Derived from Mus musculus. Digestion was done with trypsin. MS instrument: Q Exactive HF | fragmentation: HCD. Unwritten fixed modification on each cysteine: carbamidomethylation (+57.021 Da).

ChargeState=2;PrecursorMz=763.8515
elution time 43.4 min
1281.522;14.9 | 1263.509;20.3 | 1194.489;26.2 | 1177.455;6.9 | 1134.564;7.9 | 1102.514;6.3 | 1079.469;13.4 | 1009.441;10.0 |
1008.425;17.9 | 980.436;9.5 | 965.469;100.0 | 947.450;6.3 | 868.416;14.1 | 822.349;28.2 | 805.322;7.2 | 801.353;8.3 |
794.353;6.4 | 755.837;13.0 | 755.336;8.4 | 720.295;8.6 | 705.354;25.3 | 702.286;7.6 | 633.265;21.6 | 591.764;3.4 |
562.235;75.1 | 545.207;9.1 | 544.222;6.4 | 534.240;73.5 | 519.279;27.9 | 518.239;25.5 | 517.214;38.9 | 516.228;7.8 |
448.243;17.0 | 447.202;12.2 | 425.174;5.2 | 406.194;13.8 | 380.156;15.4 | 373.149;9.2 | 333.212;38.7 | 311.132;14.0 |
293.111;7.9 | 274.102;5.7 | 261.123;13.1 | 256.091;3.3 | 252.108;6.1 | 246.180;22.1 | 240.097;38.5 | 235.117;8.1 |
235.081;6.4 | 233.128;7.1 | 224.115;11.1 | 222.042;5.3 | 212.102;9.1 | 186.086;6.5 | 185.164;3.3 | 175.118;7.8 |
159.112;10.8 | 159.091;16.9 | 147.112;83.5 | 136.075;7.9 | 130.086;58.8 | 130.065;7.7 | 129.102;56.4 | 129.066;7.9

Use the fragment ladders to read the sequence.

The neutral mass calculated from the precursor m/z 763.8515 and charge 2+ is 1525.688 Da.

With water plus a proton (19.018) as the starting point, the y ladder from the C-terminus reads:
y1 147.112: +128.094 = K
y2 246.180: +99.068 = V
y3 333.212: +87.032 = S
y4 448.243: +115.031 = D
y5 519.279: +71.036 = A
y6 705.354: +186.075 = W
y7 868.416: +163.062 = Y
y8 965.469: +97.053 = P
Mass difference, last y ion to MH+: 561.23 = a stretch of undetermined residues

b ladder, starting at 1.007 for a proton, read from the N-terminus:
b 240.097: +239.090 = a stretch of undetermined residues
b 311.132: +71.035 = A
b 425.174: +114.042 = N
b 562.235: +137.061 = H
b 822.349: +260.114 = possibly L/I + M(+15.99), or P + Y
b 1008.425: +186.076 = W
b 1079.469: +71.044 = A
b 1194.489: +115.020 = D
b 1281.522: +87.033 = S
(MH+ - H2O) less the final b ion: 227.16 = possibly K + V

These singly charged ions give only part of the sequence: [239.090 Da]ANHPYWADSVK.

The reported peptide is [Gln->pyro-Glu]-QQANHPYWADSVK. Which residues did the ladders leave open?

239.090 = [Gln->pyro-Glu]-QQ (calculated 239.091)
The whole peptide comes to 1525.695 Da, against 1525.688 measured.

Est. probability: 99%
Fragment annotation: y1 147.112 | y2 246.180 | y3 333.212 | y4 448.243 | y5 519.279 | y6 705.354 | y7 868.416 | y8 965.469 | b2 240.097 | b3 311.132 | b4 425.174 | b5 562.235 | b7 822.349 | b8 1008.425 | b9 1079.469 | b10 1194.489 | b11 1281.522 | y1-18 129.102 | y1-17 130.086 | y8-18 947.450 | b5-18 544.222 | b5-17 545.207 | b7-17 805.322 | b10-17 1177.455 | b11-18 1263.509 | a2 212.102 | a5 534.240 | a7 794.353 | a8 980.436 | p-17^2 755.336 | internal AN 186.086 | internal NH-28 224.115 | internal PY-28 233.128 | internal HP 235.117 | internal NH 252.108 | internal ADS-18 256.091 | internal PY 261.123 | internal ADS 274.102 | internal WAD 373.149 | internal PYW 447.202 | internal PYWA 518.239 | internal PYWAD 633.265 | internal PYWADS 720.295 | Imm-Y 136.075 | Imm-W 159.091 | p-17^2 M+1 755.837